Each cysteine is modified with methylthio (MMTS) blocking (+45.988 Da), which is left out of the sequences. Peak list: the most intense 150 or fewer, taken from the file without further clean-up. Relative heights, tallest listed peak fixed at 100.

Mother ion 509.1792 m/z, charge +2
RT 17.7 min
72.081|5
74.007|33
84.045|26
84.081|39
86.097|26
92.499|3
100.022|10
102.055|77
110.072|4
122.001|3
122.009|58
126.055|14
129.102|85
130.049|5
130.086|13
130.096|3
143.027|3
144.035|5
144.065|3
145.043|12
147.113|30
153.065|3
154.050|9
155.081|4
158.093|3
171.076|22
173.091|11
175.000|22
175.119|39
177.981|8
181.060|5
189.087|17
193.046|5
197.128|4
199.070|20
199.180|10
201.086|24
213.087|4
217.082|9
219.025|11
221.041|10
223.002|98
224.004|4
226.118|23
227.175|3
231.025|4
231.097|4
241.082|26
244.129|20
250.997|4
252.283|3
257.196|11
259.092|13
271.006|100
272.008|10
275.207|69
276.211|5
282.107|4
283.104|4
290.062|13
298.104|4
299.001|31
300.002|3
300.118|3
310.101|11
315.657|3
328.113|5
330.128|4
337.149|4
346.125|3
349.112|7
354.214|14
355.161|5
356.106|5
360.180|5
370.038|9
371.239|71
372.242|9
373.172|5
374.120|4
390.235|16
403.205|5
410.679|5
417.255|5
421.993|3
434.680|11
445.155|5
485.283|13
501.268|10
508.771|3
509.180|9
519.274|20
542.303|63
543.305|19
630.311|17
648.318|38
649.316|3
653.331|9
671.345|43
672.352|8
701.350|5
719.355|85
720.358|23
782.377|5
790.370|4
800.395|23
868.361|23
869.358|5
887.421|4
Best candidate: CCAEEDKK (very high)
Modifications: only the fixed ones | Theoretical neutral mass: 1016.3435 Da | Error: +0.3 ppm | Cleavages seen: 7 of 7 | Protein match: PHD finger protein 3 (PHF3, Q92576) | Position in protein: 769-776
Ion assignments:
- Imm-E-H2O, 84.045
- Imm-K-NH3, 84.081
- Imm-E, 102.055
- a1, 122.009
- y1-H2O, 129.102
- y1-NH3, 130.086
- y1, 147.113
- y2-H2O, 257.196
- a2, 271.006
- a2 M+1, 272.008
- y2, 275.207
- y2 M+1, 276.211
- b2, 299.001
- b2 M+1, 300.002
- y5-H2O^2+, 315.657
- internal AEE, 330.128
- internal EDK-H2O, 355.161
- internal EED-H2O, 356.106
- y6^2+, 360.180
- b3, 370.038
- internal EDK, 373.172
- internal EED, 374.120
- y3, 390.235
- y7^2+, 434.680
- internal AEED, 445.155
- y4-H2O, 501.268
- parent^2+, 509.180
- y4, 519.274
- y5-H2O, 630.311
- y5, 648.318
- y5 M+1, 649.316
- y6-H2O, 701.350
- y6, 719.355
- y6 M+1, 720.358
Probable second peptide in the scan: ESEEGNPVR, 2+, precursor 508.74. Ions: y1 175.119, b2 217.082, b3 346.125, y3 371.239, y4 485.283, y5 542.303, y6 671.345, y8 887.421

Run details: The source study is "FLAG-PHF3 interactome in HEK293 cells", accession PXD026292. The sample was prepared from Homo sapiens. Recorded for this sample: strain: HEK293T; material: cells (anti-FLAG immunoprecipitate); time: 48 h after transfection; extract: glycine eluate, trypsin digest. Cleavage enzyme: trypsin. Acquisition details: instrument Q Exactive, fragmentation HCD.